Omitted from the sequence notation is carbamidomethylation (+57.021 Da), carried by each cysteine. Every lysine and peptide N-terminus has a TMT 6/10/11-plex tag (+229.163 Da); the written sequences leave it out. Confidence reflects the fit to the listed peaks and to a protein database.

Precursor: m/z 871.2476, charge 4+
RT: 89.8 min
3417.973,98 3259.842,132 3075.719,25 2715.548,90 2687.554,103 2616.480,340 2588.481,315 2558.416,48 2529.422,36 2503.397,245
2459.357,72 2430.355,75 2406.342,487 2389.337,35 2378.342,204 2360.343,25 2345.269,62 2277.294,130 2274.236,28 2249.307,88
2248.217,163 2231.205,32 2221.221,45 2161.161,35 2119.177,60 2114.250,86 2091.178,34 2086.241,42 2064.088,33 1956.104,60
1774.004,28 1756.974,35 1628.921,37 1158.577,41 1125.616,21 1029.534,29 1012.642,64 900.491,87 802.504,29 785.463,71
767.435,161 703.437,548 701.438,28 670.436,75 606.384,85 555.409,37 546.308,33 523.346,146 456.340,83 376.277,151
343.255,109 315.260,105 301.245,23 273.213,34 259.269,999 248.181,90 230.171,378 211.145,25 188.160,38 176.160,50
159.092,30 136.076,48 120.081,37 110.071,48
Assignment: ILVDDDEELKQKYEPLVPM[Oxidation]FK
Reliability: high
Modifications: oxidation on M19
Mass error: +0.3 ppm
Protein: Ribonuclease R (rnr, O32231)
Peak assignments:
- 703.437: y4-CH4SO
- 2406.342: b14
- 230.171: intact tag
- 2616.480: b16
- 2588.481: a16
- 2503.397: b15
- 2378.342: a14
- 767.435: y4
- 376.277: y1
- 523.346: y2
- 2277.294: b13
- 343.255: b1
- 315.260: a1
- 2687.554: a17
- 2715.548: b17
- 2249.307: a13
- 900.491: b6
- 2114.250: b12
- 606.384: y3-CH4SO
- 456.340: b2
- 670.436: b4
- 785.463: b5
- 1012.642: y7-CH4SO
- 136.076: imm Y
- 2086.241: a12
- 1158.577: b8
- 120.081: imm F
- 555.409: b3
- 1628.921: b10
- 1756.974: b11
- 2389.337: b14-NH3
- 802.504: y5-CH4SO
- 1029.534: b7
- 3075.719: y20-CH4SO

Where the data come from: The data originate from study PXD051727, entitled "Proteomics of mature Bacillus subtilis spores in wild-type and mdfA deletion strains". In terms of species, the sample is from Bacillus subtilis PY79. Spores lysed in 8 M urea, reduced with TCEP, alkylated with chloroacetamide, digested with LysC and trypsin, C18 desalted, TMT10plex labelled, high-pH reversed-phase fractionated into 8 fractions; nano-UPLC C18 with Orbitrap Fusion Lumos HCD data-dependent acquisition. The protease used was trypsin.